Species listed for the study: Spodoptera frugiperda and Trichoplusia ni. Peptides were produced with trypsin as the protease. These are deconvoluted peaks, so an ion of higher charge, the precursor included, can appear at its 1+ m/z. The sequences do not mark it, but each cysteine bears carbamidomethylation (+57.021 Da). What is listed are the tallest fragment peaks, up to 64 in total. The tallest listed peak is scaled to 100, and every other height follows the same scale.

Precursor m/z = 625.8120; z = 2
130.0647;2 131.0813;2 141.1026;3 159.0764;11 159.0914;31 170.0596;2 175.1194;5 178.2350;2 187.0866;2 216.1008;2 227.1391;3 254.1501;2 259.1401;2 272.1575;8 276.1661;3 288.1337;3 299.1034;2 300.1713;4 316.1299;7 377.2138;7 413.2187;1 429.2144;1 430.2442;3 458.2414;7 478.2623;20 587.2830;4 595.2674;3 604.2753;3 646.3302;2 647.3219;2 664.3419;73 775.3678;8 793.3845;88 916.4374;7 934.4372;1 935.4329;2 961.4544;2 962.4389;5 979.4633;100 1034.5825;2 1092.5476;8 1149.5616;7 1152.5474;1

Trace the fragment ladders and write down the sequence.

For the precursor at m/z 625.8120 in charge state 2+, the neutral mass is 1249.609 Da.

y ions in order from the C-terminus, measured from water plus a proton (19.018):
y1 175.1194: +156.1016 = R
y2 276.1661: +101.0467 = T
y3 377.2138: +101.0477 = T
y4 478.2623: +101.0485 = T
y5 664.3419: +186.0796 = W
y6 793.3845: +129.0426 = E
y7 979.4633: +186.0788 = W
y8 1092.5476: +113.0843 = L/I
y9 1149.5616: +57.0140 = G
From: last y ion; to: whole peptide (MH+); difference: 101.06 = T

b series, read from the N-terminus, starting from a proton (1.007):
b2 159.0764: +158.0691 = tentatively A + S, or G + T, order unknown
b3 272.1575: +113.0811 = L/I
b4 458.2414: +186.0839 = W
b5 587.2830: +129.0416 = E

The matched sequence, TGLWEWTTTR, has a theoretical mass of 1249.609 Da. The masses do not tell L from I, so that choice is not read from the ladders.

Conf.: confident, 99%
Marked peaks:
  175.1194 y1+
  276.1661 y2+
  377.2138 y3+
  478.2623 y4+
  664.3419 y5+
  793.3845 y6+
  979.4633 y7+
  1092.5476 y8+
  1149.5616 y9+
  159.0764 b2+
  272.1575 b3+
  458.2414 b4+
  587.2830 b5+
  259.1401 y2-NH3+
  646.3302 y5-H2O+
  775.3678 y6-H2O+
  961.4544 y7-H2O+
  962.4389 y7-NH3+
  254.1501 b3-H2O+
  131.0813 a2+
  430.2442 a4+
  288.1337 internal WT
  300.1713 internal LW
  316.1299 internal WE
  429.2144 internal LWE
  159.0914 Imm-W